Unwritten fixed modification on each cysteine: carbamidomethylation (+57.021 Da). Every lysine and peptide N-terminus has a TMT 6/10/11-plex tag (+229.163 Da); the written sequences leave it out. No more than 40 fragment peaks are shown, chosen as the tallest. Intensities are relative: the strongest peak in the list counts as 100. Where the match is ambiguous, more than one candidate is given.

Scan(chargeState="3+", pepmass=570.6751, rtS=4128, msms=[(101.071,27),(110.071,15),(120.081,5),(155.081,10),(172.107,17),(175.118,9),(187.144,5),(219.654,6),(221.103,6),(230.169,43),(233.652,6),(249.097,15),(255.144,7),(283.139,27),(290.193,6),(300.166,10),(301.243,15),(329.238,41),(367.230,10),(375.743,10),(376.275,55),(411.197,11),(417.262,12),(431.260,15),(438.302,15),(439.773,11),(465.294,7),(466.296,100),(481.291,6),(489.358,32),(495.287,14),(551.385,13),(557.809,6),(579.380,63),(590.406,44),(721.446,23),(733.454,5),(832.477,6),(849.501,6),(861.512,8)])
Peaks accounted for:
- y1, 376.28
- y2, 489.36
- y3, 590.41
- y4, 721.45
- y5, 849.50
- b1, 329.24
- b2, 466.30
- b2²⁺, 233.65
- b3, 579.38
- b3²⁺, 290.19
- b5, 733.45
- b5²⁺, 367.23
- b6, 861.51
- b6²⁺, 431.26
- b7²⁺, 495.29
- y5-NH3, 832.48
- y8-NH3²⁺, 557.81
- a1, 301.24
- a2, 438.30
- a3, 551.39
- internal PG, 155.08
- internal PGQ, 283.14
- internal PGQQ, 411.20
- Imm-Q, 101.07
- Imm-H, 110.07
- cleaved tag, 230.17
Match: VHLPGQQMTLK
Certainty: confident, 99%
Modifications: only the fixed ones; Chemical formula: C71[13C]8H134N18[15N]2O19S; Species: Felis catus; Precursor neutral mass: 1709.003 Da; Order not shown by the fragments: P4-G5

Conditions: The sample is from Felis catus. The study looks for serum protein biomarkers of feline primary cardiomyopathy with congestive heart failure. Serum from cats with cardiomyopathy and congestive heart failure, cats with asymptomatic cardiomyopathy and healthy cats was compared by TMT-based quantitative proteomics. Each run is a TMT sixplex pool of five samples plus a pooled internal standard. Sample conditions: material: serum. The peptides come from proteins digested with trypsin. The spectra were recorded on Q Exactive.